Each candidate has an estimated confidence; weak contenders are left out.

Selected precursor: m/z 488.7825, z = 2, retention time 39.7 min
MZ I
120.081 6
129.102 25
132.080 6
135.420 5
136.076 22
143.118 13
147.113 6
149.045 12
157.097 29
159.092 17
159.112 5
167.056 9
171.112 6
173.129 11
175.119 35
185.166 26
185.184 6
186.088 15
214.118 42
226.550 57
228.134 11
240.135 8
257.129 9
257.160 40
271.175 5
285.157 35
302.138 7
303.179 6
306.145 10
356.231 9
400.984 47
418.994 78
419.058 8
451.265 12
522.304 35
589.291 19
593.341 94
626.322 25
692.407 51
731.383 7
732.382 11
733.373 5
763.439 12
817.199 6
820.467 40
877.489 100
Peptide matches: {"VGGAVAAYIR": "very high"}
Molecular formula: C44H73N13O12
Calculated monoisotopic mass: 975.5502 Da
Share of listed intensity explained: 60%
Bond coverage: 8 of 9
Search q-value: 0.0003
Protein: Probable quinone oxidoreductase (FOMPIDRAFT_120340, S8DXX7)
Residues: 96-105
Neutral mass: 975.550 Da
Peak annotations: a(2) 129.102, imm Y 136.076, internal AV-28 143.118, b(2) 157.097, internal AV 171.112, y(1) 175.119, internal GGA 186.088, b(3) 214.118, internal GAV 228.134, a(4) 257.160, y(2)-17 271.175, b(4) 285.157, internal AAY 306.145, y(3) 451.265, y(4) 522.304, y(5) 593.341, y(6) 692.407, y(7) 763.439, y(8) 820.467, y(9) 877.489

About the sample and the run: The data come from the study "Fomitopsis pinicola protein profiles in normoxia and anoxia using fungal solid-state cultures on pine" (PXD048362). Source organism: Fomitopsis pinicola. Protein digestion was performed with trypsin. Acquisition was done on Orbitrap Exploris 480.